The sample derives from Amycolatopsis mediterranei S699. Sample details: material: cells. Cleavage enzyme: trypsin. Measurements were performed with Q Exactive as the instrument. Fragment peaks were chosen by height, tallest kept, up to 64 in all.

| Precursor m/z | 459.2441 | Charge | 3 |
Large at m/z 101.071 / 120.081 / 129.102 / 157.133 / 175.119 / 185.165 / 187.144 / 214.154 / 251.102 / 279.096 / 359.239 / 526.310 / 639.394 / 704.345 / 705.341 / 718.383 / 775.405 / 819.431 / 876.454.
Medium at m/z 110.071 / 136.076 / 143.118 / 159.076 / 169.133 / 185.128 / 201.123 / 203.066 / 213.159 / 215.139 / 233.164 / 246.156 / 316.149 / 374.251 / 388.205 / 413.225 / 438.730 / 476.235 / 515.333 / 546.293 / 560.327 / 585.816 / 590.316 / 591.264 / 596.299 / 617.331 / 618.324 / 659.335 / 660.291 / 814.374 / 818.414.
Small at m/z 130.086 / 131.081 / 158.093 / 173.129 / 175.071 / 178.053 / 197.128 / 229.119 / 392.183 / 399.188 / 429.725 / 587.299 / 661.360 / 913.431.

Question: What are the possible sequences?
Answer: ALSDLTGTAD[Carbamidomethyl]AKR
Estimated probability: 0.90
Could also be: none

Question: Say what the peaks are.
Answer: y1 = 175.119, y3 = 374.251, y4 = 546.293, y5 = 617.331, y6 = 718.383, y7 = 775.405, y7++ = 388.205, y8 = 876.454, y8++ = 438.730, y11++ = 596.299, b2 = 185.128, y1-NH3 = 158.093, y8-H2O++ = 429.725, y11-H2O++ = 587.299, a2 = 157.133, internal LSD = 316.149

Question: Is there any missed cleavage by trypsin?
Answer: Cleavage did not occur after K12; the total is 1.